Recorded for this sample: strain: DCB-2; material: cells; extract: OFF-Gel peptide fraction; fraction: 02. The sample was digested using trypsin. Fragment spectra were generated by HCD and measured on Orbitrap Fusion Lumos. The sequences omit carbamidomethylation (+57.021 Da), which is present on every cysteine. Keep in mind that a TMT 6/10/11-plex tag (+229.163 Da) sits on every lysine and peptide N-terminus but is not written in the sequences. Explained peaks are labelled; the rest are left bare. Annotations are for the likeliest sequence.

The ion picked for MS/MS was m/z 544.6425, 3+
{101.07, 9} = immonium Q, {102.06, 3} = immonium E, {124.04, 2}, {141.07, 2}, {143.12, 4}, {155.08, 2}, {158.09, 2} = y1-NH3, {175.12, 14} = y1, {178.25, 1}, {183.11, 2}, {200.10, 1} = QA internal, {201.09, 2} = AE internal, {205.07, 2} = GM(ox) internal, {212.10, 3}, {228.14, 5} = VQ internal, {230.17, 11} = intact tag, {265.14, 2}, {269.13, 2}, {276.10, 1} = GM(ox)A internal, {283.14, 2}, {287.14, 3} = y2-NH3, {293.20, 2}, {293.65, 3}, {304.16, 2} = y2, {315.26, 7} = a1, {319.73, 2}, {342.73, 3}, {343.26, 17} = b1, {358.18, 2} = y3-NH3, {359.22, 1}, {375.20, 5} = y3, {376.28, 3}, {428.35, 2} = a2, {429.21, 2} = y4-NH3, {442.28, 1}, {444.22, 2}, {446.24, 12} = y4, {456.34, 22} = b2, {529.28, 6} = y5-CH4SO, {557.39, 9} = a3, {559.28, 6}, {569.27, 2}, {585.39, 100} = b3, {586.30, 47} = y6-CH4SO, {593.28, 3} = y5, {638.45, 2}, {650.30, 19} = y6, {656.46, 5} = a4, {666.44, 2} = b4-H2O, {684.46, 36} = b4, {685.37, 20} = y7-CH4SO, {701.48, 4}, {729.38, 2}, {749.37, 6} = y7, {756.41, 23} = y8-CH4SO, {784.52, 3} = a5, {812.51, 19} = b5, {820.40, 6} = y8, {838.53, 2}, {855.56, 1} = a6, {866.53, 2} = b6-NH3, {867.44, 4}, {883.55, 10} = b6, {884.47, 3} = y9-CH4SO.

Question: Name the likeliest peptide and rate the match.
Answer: ILEVQAVGM(ox)AAER
Match probability: 99%

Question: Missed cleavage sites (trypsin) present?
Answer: No.